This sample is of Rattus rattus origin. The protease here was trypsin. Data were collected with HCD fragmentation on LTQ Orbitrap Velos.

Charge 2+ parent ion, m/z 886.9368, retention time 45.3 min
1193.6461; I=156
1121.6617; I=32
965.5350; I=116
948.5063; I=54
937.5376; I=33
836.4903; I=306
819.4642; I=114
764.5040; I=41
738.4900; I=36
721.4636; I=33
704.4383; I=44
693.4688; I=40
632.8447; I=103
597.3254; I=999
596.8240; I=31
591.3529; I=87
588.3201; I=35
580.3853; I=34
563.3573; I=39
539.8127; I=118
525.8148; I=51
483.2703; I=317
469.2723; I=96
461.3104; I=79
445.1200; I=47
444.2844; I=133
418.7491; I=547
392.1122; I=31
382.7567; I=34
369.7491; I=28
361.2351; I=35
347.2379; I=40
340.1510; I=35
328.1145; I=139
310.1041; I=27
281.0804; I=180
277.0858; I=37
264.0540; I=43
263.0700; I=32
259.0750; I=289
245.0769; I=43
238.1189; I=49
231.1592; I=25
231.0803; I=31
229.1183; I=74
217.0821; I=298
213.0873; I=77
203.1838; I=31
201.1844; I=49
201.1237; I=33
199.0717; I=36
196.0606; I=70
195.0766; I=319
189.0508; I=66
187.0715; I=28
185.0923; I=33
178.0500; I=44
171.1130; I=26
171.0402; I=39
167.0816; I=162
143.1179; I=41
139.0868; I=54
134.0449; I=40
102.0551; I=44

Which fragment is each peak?
134.0449 = y1; 281.0804 = y2; 461.3104 = b1; 721.4636 = b3; 836.4903 = b4; 965.5350 = b5; 539.8127 = b6 2+; 1193.6461 = b7; 597.3254 = b7 2+; 632.8447 = b8 2+; 217.0821 = y2-CH4SO; 263.0700 = y2-H2O; 392.1122 = y3-H2O; 591.3529 = b2-NH3; 704.4383 = b3-NH3; 819.4642 = b4-NH3; 948.5063 = b5-NH3; 588.3201 = b7-H2O 2+; 580.3853 = a2; 693.4688 = a3; 937.5376 = a5; 143.1179 = internal-AV-CO; 171.1130 = internal-AV; 187.0715 = internal-DA; 201.1237 = internal-LD-CO; 229.1183 = internal-LD; 245.0769 = internal-DE; 259.0750 = internal-EM[Oxidation]-H2O; 277.0858 = internal-EM[Oxidation]; 102.0551 = immonium E

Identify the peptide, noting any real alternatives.
1. [iTRAQ8plex]-RFLDELDAVEM[Oxidation]D - 99%

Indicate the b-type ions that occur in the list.
b1, b3, b4, b5, b6, b7 and b8.

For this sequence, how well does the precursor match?
The calculated m/z equals 886.9375; accordingly, the error equals -0.8 ppm.